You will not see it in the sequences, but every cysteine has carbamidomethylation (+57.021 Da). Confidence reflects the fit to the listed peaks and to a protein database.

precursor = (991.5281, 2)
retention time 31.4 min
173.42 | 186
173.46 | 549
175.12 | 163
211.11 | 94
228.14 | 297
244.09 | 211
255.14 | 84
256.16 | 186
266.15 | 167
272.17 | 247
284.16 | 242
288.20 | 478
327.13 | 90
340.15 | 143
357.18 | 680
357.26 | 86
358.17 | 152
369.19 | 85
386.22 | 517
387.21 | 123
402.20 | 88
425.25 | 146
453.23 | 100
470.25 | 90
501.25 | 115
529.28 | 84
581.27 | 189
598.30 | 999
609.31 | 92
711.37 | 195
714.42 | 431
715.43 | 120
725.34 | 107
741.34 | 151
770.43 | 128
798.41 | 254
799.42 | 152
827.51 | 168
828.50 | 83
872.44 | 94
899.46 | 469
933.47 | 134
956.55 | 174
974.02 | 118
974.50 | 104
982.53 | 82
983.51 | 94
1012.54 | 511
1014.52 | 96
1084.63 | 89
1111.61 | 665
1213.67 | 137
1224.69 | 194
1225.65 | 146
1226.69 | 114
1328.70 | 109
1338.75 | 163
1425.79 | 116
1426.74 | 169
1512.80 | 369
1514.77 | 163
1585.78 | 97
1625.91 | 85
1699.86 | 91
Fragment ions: y1 +R (175.12), y2 +P (272.17), y3 +N (386.22), y4 +D (501.25), y5 +P (598.30), y6 +I (711.37), y7 +S (798.41), y8 +T (899.46), y9 +L (1012.54), y10 +V (1111.61), y11 +I (1224.69), y12 +N (1338.75), y13 +S (1425.79), y14 +S (1512.80), y15 +I (1625.91), b2 +LN (228.14), b3 +E (357.18), b4 +I (470.25), y2-NH3 (255.14), y3-NH3 (369.19), y5-NH3 (581.27), b2-NH3 (211.11), b3-NH3 (340.15), b4-NH3 (453.23), b7-NH3 (741.34), precursor-H2O(2+) (982.53), NE internal (244.09), PDN internal (327.13)
Candidate: LNEISSNIVLTSIPDNPR (firm)
Cleavages seen: 16 of 17
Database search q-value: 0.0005
Protein match: Dihydrofolate synthase/folylpolyglutamate synthase (folC, D5RA58)
Taxon: Fusobacterium nucleatum
Order not shown by the fragments: L1-N2

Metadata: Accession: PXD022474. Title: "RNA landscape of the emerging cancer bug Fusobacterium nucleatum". The specimen is from Fusobacterium nucleatum subsp. nucleatum ATCC 23726. The sample: strain: ATCC 23726. The proteins underwent trypsin digestion. The fragmentation method was HCD, and the measurements were made on Orbitrap Fusion.